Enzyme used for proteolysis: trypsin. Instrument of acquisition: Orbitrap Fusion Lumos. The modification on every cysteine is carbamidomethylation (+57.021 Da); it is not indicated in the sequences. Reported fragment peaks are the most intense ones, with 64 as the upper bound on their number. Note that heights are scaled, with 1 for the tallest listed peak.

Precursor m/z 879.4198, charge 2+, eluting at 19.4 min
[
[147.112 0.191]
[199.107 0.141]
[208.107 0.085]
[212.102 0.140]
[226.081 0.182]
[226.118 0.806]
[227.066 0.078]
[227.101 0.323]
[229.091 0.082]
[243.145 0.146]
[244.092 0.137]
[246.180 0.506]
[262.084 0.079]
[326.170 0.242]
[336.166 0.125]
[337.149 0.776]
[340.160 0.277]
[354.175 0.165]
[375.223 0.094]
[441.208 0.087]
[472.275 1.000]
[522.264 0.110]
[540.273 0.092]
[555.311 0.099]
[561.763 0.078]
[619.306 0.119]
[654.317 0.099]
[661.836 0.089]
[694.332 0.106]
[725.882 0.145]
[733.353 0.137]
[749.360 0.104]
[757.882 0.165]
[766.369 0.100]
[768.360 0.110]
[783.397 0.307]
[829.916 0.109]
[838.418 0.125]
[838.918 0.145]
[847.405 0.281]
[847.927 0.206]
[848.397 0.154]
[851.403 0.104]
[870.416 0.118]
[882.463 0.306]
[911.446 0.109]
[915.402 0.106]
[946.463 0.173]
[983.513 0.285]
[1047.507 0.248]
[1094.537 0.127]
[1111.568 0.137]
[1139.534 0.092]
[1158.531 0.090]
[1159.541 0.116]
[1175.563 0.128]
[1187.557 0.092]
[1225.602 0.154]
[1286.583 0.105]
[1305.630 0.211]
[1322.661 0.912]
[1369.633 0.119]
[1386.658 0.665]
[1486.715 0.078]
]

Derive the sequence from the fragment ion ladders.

Precursor (2+) at m/z 879.4198: neutral mass 1756.825 Da.

y series, C-terminal end first, starting from the mass of water plus a proton (19.018):
y1 147.112: +128.094 = K
y2 246.180: +99.068 = V
y3 375.223: +129.043 = E
y4 472.275: +97.052 = P
y5 619.306: +147.031 = M(+15.99)
y6 733.353: +114.047 = N
y7 847.405: +114.052 = N
y8 946.463: +99.058 = V
y9 1047.507: +101.044 = T
y10 1175.563: +128.056 = Q
y12 1386.658: +211.095 = tentatively N + P, order unknown
Intact peptide (MH+) less the final y ion: 371.17 = an unread stretch

b fragments, read from the N-terminus, starting with one proton (1.007):
b2 244.092: +243.085 = tentatively D + Q, or E + N, or G + W, order unknown
b? 911.446: +667.354 = an unread stretch
b? 1139.534: +228.088 = tentatively M + P, or N + N, order unknown
b? 1286.583: +147.049 = M(+15.99)

Joining the ladders at b 244.092 and y 1386.658: 128.09 = K

Together the steps give [243.085 Da]K[211.095 Da]QTVNNM[Oxidation]PEVK, with each open stretch written as its mass.

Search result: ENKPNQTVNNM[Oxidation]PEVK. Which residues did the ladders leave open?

243.085 = EN (calculated 243.086)
211.095 = PN (calculated 211.096)
The peptide's calculated mass is 1756.841 Da.

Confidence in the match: 0.99
Annotated peaks: y1+ +K = 147.112, y2+ +V = 246.180, y3+ +E = 375.223, y4+ +P = 472.275, y5+ +M[Oxidation] = 619.306, y6+ +N = 733.353, y7+ +N = 847.405, y8+ +V = 946.463, y9+ +T = 1047.507, y10+ +Q = 1175.563, y12+ +PN = 1386.658, y13++ +K = 757.882, b2+ +EN = 244.092, b8+ = 911.446, b10+ +NN = 1139.534, b11+ +M[Oxidation] = 1286.583, y5-CH4SO+ = 555.311, y7-CH4SO+ = 783.397, y8-CH4SO+ = 882.463, y9-CH4SO+ = 983.513, y10-CH4SO+ = 1111.568, y10-NH3+ = 1158.531, y12-CH4SO+ = 1322.661, y12-NH3+ = 1369.633, y13-CH4SO++ = 725.882, y13-NH3++ = 749.360, b2-H2O+ = 226.081, b2-NH3+ = 227.066, b3-H2O+ = 354.175, b10-NH3++ = 561.763, p-H2O++ = 870.416, int PEV = 326.170, int PNQ = 340.160, int PNQT = 441.208, int PNQTV = 540.273, int PNQTVN = 654.317, y10-NH3+ 13C = 1159.541